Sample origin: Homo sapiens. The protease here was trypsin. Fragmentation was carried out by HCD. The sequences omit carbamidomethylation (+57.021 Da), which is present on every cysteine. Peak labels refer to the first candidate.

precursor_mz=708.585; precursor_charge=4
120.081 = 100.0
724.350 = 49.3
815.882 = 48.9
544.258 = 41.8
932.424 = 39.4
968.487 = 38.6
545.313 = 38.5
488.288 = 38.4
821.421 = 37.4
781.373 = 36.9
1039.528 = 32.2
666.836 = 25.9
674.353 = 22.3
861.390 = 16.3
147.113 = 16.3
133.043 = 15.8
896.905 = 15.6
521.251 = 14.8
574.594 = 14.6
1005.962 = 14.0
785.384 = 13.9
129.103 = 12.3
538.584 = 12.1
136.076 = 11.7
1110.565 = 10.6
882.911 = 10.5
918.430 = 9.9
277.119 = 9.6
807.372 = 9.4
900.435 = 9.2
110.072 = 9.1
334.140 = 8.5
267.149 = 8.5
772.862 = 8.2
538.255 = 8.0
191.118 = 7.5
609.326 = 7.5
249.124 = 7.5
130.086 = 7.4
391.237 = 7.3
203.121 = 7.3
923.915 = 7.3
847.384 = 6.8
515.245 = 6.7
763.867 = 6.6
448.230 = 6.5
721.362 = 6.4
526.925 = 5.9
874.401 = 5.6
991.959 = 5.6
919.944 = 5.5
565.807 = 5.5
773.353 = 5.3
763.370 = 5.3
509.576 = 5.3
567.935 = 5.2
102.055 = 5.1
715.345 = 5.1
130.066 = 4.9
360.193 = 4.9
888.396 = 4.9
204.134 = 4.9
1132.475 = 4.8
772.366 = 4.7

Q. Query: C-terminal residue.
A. Lysine, i.e. K.

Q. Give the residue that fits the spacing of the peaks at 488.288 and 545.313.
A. The observed gap, 57.025, agrees with the residue mass of glycine (G), 57.021.

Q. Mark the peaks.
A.
147.11 → y_1+ +K
391.24 → y_3+ +PF
488.29 → y_4+ +P
545.31 → y_5+ +G
674.35 → y_6+ +E
821.42 → y_7+ +F
968.49 → y_8+ +F
1039.53 → y_9+ +A
1110.57 → y_10+ +A
565.81 → b_10++
609.33 → b_11++ +S
666.84 → b_12++ +D
724.35 → b_13++ +D
781.37 → b_14++ +N
521.25 → b_14+++
861.39 → b_15++ +C
574.59 → b_15+++
896.91 → b_16++ +A
932.42 → b_17++ +A
1005.96 → b_18++ +F
129.10 → y_1-H2O+
130.09 → y_1-NH3+
715.35 → b_13-H2O++
772.37 → b_14-H2O++
772.86 → b_14-NH3++
888.40 → b_16-NH3++
923.92 → b_17-NH3++
249.12 → internal FE-CO
277.12 → internal FE
334.14 → internal FEG
102.06 → E immonium
120.08 → F immonium
133.04 → C(cam) immonium
136.08 → Y immonium

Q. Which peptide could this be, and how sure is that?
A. QSRPYRLATGSDDNCAAFFEGPPFK 99%